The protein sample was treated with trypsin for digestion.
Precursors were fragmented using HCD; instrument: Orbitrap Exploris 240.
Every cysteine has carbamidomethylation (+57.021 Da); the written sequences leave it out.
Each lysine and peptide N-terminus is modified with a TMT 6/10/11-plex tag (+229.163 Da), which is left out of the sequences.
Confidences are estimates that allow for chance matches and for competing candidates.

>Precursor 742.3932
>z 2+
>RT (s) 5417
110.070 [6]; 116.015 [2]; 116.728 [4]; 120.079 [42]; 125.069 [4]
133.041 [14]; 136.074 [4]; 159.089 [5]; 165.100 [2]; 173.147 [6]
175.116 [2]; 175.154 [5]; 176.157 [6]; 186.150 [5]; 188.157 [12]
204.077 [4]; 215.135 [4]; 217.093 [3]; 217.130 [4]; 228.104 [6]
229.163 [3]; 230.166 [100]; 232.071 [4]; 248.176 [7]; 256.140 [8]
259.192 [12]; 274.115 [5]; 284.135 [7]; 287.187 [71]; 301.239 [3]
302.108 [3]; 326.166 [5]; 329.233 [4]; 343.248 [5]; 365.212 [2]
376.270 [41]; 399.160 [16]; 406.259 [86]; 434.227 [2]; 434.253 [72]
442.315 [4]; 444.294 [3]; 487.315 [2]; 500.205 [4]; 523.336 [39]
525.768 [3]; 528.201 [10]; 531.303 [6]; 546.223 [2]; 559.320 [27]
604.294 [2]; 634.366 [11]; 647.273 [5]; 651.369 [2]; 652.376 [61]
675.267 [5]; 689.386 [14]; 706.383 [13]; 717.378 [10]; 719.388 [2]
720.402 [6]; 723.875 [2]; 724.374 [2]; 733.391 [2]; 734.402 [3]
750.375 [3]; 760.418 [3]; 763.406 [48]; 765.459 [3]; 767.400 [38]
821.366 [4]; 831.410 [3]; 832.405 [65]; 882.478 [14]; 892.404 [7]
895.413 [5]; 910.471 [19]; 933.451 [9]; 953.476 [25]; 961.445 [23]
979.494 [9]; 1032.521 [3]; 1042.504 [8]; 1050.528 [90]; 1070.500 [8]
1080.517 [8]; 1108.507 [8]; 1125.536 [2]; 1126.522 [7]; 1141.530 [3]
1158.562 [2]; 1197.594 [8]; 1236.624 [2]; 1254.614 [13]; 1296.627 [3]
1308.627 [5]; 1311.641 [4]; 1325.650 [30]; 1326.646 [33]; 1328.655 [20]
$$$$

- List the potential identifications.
  GFPWDEFK, near certain

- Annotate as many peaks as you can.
  120.079 = Imm-F, 159.089 = Imm-W, 230.166 = whole tag, 256.140 = PW-CO internal, 259.192 = a1, 274.115 = WD-CO internal, 284.135 = PW internal, 287.187 = b1, 302.108 = WD internal, 376.270 = y1, 399.160 = PWD internal, 406.259 = a2, 434.253 = b2, 523.336 = y2, 525.768 = y6²⁺, 528.201 = PWDE internal, 531.303 = b3, 546.223 = FPWD internal, 634.366 = y3-H2O, 652.376 = y3, 675.267 = PWDEF internal, 689.386 = a4, 717.378 = b4, 733.391 = parent-H2O²⁺, 750.375 = y4-NH3, 767.400 = y4, 832.405 = b5, 933.451 = a6, 953.476 = y5, 961.445 = b6, 1032.521 = y6-H2O, 1050.528 = y6, 1080.517 = a7, 1108.507 = b7, 1197.594 = y7

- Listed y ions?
  y1, y2, y3, y4, y5, y6 and y7.

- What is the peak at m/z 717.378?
  m/z 717.378 = b4; the first 4 residues (GFPW), charge 1+.